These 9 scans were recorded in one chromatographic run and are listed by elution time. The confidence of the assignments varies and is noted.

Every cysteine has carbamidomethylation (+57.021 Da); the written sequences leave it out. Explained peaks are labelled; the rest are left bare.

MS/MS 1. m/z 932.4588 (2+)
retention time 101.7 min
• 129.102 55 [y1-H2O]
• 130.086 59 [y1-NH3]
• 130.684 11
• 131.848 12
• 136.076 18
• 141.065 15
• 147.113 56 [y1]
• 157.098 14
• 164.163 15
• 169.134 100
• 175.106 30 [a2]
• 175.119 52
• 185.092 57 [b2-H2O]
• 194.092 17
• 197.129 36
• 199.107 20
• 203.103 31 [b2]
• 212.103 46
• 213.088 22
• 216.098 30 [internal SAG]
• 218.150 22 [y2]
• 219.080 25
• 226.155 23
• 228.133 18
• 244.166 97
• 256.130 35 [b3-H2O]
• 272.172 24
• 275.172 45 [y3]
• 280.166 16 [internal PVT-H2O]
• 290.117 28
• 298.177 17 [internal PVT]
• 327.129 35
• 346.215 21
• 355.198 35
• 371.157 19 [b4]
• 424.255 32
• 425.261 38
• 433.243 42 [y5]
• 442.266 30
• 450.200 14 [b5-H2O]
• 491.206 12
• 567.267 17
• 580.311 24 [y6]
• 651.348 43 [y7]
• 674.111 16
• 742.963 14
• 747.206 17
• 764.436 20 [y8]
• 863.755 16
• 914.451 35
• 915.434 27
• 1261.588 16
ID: TTAD[Dehydrated]PVTTDDTIAFSAGAK - 55%; alternatively T[Dehydrated]TADPVTTDDTIAFSAGAK - 10%; alternatively TT[Dehydrated]ADPVTTDDTIAFSAGAK - 10%
Positional isomers that this scan does not fully resolve.

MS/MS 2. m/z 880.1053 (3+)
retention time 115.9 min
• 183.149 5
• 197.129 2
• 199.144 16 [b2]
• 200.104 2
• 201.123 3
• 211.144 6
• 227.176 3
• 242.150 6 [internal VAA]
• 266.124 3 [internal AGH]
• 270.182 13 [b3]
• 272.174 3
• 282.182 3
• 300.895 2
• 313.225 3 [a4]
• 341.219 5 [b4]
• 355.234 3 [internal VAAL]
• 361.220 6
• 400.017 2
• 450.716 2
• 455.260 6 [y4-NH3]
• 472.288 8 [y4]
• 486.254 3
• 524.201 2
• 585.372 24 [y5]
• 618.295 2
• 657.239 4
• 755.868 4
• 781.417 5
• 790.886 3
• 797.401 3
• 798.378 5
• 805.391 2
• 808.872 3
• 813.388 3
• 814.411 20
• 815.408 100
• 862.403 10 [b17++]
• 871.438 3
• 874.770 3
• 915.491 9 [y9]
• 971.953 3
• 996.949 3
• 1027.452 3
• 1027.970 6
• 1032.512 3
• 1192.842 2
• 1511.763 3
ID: VVAALLEAGHQPNQAADTGGDIPLSR, carrying a calcium ion in place of two protons (+37.947 Da) at an undetermined site - 40%

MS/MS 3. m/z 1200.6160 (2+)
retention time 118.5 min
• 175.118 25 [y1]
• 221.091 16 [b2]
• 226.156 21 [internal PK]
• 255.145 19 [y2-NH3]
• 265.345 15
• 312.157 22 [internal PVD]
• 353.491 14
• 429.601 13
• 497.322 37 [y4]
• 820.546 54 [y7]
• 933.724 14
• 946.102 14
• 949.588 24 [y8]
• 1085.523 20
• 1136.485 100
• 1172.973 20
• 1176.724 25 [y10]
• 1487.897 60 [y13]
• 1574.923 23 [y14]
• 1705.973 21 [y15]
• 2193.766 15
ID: GYTDEEMSPVDVKEPILPKPR - 90%
Share of listed intensity explained: 61%
Protein's organism: Chlamydomonas reinhardtii
Residues the ladder does not order: G1-Y2, T3-E6, P9-D11, V12-K13, P15-L17, P18-P20

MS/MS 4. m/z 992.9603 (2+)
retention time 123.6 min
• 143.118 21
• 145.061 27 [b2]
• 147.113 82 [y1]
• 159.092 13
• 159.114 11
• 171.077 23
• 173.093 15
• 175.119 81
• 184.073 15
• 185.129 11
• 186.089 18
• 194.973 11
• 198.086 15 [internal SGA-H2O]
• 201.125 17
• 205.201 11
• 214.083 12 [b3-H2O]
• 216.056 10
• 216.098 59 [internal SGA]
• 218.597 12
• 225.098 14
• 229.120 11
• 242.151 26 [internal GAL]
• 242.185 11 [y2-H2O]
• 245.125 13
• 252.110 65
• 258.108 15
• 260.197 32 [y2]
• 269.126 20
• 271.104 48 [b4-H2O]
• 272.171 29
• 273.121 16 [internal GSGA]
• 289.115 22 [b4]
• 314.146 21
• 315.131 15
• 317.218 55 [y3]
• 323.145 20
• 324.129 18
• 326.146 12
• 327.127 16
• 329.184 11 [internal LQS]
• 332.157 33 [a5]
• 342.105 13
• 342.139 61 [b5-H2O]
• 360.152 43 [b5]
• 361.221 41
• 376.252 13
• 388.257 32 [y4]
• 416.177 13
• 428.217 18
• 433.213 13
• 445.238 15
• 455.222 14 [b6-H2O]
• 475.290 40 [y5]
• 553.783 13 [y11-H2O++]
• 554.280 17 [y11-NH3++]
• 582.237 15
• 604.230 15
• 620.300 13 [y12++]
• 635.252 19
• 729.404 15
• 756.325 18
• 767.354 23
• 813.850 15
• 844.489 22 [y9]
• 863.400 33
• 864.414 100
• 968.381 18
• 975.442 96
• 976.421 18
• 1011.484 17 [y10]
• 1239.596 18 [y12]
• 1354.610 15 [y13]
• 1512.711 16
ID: SGSGALTGDDLEAGLQSAGLK plus a calcium ion in place of two protons (+37.947 Da), site not determined - 90%
Protein's organism: Chlamydomonas reinhardtii

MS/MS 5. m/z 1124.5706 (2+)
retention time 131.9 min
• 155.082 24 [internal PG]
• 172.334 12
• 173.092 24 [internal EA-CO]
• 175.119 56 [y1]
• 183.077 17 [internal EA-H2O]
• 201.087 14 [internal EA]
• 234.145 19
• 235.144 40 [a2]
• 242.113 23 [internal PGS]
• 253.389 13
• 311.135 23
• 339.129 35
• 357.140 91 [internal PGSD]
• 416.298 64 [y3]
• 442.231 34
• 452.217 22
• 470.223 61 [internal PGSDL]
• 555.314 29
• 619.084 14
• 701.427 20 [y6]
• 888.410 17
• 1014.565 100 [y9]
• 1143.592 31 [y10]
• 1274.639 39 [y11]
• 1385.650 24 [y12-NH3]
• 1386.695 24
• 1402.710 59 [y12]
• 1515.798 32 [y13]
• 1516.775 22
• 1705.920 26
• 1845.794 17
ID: YVPGSDLIQMEPSEAVDKLR isolated at M+1 - 90%
Share of listed intensity explained: 70%
Residues the ladder does not order: Y1-L7, P12-E14, A15-D17, K18-L19

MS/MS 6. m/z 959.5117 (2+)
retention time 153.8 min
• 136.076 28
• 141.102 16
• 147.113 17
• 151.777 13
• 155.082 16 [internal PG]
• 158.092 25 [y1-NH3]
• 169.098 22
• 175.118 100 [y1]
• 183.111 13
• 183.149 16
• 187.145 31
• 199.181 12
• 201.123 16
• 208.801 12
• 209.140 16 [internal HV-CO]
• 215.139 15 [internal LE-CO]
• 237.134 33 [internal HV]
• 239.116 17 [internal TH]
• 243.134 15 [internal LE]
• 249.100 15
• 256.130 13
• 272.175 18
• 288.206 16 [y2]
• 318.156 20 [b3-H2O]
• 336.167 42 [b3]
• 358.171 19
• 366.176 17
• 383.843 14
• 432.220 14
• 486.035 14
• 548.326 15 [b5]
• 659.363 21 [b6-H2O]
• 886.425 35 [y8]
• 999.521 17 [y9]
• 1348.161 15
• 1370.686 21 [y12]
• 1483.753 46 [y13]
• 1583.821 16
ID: PTHVLELELPGGEEELR - 90%
Share of listed intensity explained: 57%
Protein's organism: Chlamydomonas reinhardtii
Residues the ladder does not order: P1-H3, E6-E8, P10-E15

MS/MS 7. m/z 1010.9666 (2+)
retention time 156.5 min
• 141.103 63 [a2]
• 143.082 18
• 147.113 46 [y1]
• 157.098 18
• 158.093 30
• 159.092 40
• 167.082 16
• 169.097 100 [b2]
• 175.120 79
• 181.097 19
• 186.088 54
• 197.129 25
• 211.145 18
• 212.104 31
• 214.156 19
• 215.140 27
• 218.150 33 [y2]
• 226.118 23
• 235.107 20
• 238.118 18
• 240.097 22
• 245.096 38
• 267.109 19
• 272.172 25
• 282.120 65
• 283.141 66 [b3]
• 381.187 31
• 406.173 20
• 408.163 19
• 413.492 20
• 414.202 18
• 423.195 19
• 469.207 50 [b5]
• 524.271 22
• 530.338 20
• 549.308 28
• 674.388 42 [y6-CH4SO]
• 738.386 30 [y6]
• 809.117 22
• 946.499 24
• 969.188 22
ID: PANADVDDLEENPM[Oxidation]YLAK - 75%

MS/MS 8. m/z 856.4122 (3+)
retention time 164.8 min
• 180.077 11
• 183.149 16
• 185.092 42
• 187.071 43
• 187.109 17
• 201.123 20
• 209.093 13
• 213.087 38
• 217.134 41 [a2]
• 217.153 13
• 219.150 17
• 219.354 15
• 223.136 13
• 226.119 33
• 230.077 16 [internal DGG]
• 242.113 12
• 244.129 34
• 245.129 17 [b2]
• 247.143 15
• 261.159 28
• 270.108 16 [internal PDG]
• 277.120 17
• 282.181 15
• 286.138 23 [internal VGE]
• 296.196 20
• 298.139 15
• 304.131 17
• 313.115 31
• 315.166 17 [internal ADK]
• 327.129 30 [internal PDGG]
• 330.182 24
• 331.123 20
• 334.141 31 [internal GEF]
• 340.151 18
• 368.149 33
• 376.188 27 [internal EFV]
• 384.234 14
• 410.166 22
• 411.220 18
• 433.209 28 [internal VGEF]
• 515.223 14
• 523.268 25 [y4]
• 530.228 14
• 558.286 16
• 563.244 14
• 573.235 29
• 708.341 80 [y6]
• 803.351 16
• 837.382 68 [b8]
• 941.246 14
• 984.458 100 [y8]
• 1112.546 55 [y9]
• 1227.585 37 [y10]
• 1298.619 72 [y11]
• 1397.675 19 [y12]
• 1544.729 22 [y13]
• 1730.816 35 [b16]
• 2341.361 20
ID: FPDGGTYVGEFVADKFEGQGQYR - 90%
Share of listed intensity explained: 49%
Protein's organism: Chlamydomonas reinhardtii
Residues the ladder does not order: F1-P2, D3-V8, G9-E10, G18-Q19, G20-R23

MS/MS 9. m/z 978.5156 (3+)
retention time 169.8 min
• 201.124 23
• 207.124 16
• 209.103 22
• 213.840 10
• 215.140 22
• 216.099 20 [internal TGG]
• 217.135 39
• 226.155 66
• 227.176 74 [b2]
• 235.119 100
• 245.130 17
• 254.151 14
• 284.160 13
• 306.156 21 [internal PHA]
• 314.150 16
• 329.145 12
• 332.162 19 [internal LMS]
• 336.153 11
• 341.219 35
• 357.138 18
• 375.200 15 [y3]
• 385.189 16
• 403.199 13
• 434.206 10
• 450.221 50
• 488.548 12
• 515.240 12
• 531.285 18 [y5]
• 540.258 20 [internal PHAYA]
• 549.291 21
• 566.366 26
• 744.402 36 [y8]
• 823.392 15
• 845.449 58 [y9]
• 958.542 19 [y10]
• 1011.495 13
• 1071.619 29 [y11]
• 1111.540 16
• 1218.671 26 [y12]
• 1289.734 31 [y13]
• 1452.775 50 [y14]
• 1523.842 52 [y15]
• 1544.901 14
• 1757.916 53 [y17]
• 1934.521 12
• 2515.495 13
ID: ILMSGTESQLDPHAYAFLLTGGVGVAER isolated at M+1 - 90%
Share of listed intensity explained: 44%
Protein's organism: Chlamydomonas reinhardtii
Residues the ladder does not order: M3-D11, P12-H13, G21-V23, G24-V25, A26-R28

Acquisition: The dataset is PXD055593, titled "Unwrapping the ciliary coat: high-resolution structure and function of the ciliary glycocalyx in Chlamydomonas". The sample was sourced from Chlamydomonas reinhardtii. Proteins were digested with trypsin. Instrument: Q Exactive HF (fragmentation by HCD).